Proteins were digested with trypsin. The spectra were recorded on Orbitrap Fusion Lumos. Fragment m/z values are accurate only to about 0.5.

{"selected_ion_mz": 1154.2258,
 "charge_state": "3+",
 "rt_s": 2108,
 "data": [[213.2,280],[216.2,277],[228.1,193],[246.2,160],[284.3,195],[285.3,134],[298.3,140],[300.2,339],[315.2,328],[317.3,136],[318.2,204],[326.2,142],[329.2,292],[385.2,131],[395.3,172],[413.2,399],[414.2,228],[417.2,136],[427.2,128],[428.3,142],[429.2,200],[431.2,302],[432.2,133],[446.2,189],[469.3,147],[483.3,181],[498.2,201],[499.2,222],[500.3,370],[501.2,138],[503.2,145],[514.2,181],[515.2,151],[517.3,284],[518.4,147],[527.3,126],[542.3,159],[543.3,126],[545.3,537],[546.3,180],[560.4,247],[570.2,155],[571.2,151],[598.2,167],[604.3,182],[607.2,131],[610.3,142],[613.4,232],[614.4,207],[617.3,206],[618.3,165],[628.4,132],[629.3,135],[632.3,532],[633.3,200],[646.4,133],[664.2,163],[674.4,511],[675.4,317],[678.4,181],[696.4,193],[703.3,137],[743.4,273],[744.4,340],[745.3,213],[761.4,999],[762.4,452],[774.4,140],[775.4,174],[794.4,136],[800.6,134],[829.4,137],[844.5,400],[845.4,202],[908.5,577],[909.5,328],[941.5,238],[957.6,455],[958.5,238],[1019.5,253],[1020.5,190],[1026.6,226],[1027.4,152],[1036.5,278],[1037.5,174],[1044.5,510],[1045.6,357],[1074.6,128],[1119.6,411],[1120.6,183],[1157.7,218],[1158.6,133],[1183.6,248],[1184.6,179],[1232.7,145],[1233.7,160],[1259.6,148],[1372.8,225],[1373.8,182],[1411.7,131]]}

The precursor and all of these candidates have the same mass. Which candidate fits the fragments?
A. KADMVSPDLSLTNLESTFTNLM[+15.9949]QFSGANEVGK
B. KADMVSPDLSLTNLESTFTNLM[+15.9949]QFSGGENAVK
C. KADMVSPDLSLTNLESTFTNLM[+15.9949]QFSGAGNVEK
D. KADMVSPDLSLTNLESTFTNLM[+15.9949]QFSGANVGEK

B

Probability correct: 99%
Peak labels: 246.2 y2 | 317.3 y3 | 431.2 y4 | 216.2 y4^2+ | 560.4 y5 | 617.3 y6 | 674.4 y7 | 761.4 y8 | 908.5 y9 | 1036.5 y10 | 1183.6 y11 | 315.2 b3 | 446.2 b4 | 545.3 b5 | 632.3 b6 | 844.5 b8 | 957.6 b9 | 1044.5 b10 | 1157.7 b11 | 413.2 y4-H2O | 542.3 y5-H2O | 744.4 y8-NH3 | 1019.5 y10-NH3 | 428.3 b4-H2O | 429.2 b4-NH3 | 527.3 b5-H2O | 517.3 a5 | 743.4 y8-H2O or b14^2+ | 546.3 b5 isotope | 633.3 b6 isotope | 745.3 y8-NH3 isotope | 762.4 y8 isotope | 845.4 b8 isotope | 909.5 y9 isotope | 958.5 b9 isotope | 1020.5 y10-NH3 isotope | 1037.5 y10 isotope | 1045.6 b10 isotope | 1158.6 b11 isotope | 1184.6 y11 isotope